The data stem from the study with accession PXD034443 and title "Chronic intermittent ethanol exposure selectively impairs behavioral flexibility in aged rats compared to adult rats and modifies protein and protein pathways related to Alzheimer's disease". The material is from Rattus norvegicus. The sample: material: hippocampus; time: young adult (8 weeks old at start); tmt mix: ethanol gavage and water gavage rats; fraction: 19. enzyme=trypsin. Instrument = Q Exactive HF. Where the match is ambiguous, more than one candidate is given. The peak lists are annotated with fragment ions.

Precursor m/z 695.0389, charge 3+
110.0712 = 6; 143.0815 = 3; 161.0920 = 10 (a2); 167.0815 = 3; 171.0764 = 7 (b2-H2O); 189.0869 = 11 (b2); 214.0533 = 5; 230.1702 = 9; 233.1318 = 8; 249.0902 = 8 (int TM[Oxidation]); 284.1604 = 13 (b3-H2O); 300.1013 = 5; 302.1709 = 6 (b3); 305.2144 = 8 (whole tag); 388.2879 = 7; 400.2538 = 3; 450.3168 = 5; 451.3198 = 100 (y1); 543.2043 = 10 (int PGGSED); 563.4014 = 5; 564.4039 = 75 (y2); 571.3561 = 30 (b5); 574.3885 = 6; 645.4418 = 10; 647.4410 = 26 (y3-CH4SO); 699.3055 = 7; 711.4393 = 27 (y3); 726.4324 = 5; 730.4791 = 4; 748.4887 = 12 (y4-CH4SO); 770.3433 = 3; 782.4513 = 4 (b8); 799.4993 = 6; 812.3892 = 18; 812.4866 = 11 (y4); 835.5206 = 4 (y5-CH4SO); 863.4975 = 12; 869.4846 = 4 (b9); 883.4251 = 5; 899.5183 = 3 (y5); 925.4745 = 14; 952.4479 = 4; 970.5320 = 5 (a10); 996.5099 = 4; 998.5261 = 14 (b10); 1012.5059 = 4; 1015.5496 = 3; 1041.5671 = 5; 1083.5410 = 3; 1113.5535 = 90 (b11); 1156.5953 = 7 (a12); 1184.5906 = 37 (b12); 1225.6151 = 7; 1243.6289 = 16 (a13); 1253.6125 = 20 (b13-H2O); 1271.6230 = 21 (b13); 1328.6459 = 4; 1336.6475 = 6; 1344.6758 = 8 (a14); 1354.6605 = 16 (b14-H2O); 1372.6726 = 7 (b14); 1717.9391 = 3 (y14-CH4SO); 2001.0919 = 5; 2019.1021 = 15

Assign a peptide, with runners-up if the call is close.
TSILRPGGSEDASTM[Oxidation]LK[TMTpro]
Confidence: near certain